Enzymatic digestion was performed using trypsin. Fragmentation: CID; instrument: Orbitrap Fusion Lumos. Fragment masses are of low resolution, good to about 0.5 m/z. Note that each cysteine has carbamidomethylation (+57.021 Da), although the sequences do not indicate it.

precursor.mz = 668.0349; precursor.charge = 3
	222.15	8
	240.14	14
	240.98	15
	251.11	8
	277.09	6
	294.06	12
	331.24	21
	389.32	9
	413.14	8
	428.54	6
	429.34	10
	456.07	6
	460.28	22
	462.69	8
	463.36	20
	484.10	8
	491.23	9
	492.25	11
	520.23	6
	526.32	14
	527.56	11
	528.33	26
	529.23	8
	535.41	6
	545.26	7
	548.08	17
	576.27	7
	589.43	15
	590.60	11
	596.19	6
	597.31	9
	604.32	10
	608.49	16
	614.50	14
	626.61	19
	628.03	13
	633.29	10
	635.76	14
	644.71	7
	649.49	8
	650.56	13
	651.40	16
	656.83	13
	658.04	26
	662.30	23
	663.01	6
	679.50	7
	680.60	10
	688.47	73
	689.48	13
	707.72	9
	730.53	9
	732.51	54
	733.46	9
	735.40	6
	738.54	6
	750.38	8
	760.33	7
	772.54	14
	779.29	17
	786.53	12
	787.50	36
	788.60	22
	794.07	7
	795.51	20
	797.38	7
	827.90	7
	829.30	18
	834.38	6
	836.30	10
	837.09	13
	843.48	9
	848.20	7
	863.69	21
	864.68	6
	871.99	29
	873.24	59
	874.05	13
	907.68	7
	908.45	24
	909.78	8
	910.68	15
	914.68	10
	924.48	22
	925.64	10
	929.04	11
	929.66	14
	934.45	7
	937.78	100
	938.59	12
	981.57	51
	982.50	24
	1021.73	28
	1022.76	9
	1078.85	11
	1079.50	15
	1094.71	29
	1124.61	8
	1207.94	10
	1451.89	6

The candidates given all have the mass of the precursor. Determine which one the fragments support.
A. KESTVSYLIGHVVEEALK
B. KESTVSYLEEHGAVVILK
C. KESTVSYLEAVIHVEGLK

It is A, KESTVSYLIGHVVEEALK. Per candidate, the matched b and y ions number 27 for A, 14 for B and 13 for C.

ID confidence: 0.99
Ions assigned: y3 at 331.24 | y4 at 460.28 | y5 at 589.43 | y6 at 688.47 | y7 at 787.50 | y8 at 924.48 | y9 at 981.57 | y9++ at 491.23 | y10 at 1094.71 | y10++ at 548.08 | y14++ at 779.29 | y16++ at 873.24 | y17++ at 937.78 | b5 at 545.26 | b7 at 795.51 | b8 at 908.45 | b9 at 1021.73 | b11++ at 608.49 | b12++ at 658.04 | b13++ at 707.72 | b16++ at 871.99 | b2-H2O at 240.14 | b5-NH3 at 528.33 | y11++ or a6 at 604.32 | p-H2O+++ at 662.30 | b5-NH3 iso1 at 529.23 | y6 iso1 at 689.48 | y7 iso1 at 788.60 | y8 iso1 at 925.64 | y9 iso1 at 982.50 | b9 iso1 at 1022.76